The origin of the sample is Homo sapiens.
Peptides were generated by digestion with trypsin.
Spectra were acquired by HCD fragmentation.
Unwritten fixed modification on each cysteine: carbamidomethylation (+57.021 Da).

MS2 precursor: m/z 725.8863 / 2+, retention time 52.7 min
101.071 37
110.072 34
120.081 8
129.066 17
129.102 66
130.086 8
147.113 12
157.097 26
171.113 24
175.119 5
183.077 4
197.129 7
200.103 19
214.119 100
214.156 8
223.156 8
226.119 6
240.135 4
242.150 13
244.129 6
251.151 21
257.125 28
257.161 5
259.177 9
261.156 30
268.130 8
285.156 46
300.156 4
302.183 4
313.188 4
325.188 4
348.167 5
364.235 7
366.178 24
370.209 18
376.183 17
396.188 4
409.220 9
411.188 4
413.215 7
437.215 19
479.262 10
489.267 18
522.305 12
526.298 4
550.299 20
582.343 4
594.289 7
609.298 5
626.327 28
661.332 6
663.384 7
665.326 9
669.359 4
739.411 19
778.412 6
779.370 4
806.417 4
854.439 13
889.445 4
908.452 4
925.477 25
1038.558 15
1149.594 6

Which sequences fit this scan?
[+43.0058]-LGAQLADLHLDNK (99%)

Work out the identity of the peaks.
101.071 -> imm. Q, 110.072 -> imm. H, 129.066 -> int GA, 129.102 -> a1, 130.086 -> y1-NH3, 147.113 -> y1, 157.097 -> b1, 200.103 -> int AQ, 214.119 -> b2, 214.156 -> int QL-CO, 223.156 -> int LH-CO, 242.150 -> int QL, 244.129 -> y2-NH3, 251.151 -> int LH, 257.125 -> int GAQ, 257.161 -> a3, 261.156 -> y2, 285.156 -> b3, 300.156 -> int LAD, 313.188 -> int AQL, 364.235 -> int LHL, 366.178 -> int DLH, 370.209 -> y6^2+, 376.183 -> y3, 396.188 -> b4-NH3, 413.215 -> b4, 437.215 -> int ADLH, 479.262 -> int DLHL, 489.267 -> y4, 526.298 -> b5, 609.298 -> y5-NH3, 626.327 -> y5, 739.411 -> y6, 854.439 -> y7, 908.452 -> y8-NH3, 925.477 -> y8, 1038.558 -> y9, 1149.594 -> y10-NH3

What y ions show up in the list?
y1, y2, y3, y4, y5, y6, y7, y8 and y9.